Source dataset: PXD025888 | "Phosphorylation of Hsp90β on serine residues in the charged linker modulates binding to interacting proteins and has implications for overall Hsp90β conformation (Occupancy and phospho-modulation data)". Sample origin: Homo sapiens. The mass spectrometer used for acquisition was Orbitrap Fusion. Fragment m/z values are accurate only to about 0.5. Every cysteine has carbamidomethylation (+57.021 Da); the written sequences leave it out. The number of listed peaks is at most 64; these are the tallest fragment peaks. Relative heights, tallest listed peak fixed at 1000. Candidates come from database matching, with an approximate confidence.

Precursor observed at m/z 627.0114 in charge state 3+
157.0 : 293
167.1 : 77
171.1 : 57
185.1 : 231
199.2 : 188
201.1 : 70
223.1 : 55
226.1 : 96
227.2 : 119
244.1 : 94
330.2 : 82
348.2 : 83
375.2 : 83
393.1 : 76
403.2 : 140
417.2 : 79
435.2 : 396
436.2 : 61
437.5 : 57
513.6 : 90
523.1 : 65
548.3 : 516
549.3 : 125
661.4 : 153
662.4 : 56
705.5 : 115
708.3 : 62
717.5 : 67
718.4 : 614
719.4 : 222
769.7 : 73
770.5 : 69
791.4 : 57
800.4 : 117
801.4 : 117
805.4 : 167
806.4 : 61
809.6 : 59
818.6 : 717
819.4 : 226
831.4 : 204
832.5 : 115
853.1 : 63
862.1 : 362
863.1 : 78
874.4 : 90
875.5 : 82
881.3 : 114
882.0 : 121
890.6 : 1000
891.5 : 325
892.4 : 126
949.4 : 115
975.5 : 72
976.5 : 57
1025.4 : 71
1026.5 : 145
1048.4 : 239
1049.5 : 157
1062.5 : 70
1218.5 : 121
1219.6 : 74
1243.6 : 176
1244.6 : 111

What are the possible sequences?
{"VGSPER[Label:13C(6)15N(4)]PLSDLGLISYR[Label:13C(6)15N(4)]": "99%"}

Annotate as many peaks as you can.
y16^2 890.6
y14^2 818.6
y6 718.4
y4 548.3
y3 435.2
y15^2 862.1
b2 157.0
b10 1048.4
y1 185.1
y6 13C 719.4
y7 831.4
y11 1243.6
b10 13C 1049.5
y5 661.4
y4 13C 549.3
b12 1218.5
y12^2 705.5
y7 13C 832.5
y11 13C 1244.6
b3-18 226.1
b3 244.1
y13^3 513.6
y2 348.2
y2-18 330.2
y3-18 417.2
y1-18 167.1
b12 13C 1219.6
y15-18^2 853.1
y3 13C 436.2
y14-18^2 809.6
b4^2 171.1
y5 13C 662.4